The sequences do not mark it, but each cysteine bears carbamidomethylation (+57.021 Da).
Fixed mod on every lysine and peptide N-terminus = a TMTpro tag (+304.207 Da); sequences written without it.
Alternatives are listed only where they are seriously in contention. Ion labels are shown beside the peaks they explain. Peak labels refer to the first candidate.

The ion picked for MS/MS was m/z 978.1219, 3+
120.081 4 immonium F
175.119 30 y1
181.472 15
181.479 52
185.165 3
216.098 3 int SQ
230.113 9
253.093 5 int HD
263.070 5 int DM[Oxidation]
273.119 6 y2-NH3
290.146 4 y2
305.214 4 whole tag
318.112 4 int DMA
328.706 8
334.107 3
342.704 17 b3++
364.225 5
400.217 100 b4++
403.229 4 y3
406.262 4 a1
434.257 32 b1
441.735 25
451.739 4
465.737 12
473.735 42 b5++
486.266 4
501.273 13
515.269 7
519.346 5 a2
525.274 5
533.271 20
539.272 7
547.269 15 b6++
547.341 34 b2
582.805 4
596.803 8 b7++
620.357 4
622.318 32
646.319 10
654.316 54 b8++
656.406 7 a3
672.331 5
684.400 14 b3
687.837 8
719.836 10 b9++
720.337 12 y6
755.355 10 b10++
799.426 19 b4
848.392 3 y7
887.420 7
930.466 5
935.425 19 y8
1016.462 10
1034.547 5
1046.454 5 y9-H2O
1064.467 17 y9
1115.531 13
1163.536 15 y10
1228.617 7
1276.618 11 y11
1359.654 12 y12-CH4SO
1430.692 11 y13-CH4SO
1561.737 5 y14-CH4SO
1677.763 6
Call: ELHDM[Oxidation]FVDMAM[Oxidation]LVESQGEMIDR
Posterior probability: 0.55
Other candidates: ELHDMFVDM[Oxidation]AM[Oxidation]LVESQGEMIDR, probability 0.40
The site of the modification is ambiguous.
Precursor neutral mass: 2931.344 Da

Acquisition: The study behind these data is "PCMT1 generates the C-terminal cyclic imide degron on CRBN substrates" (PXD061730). Organisms in this study: Homo sapiens and Mus musculus. Protease for the digest: trypsin. Run on Orbitrap Eclipse, fragmented with HCD.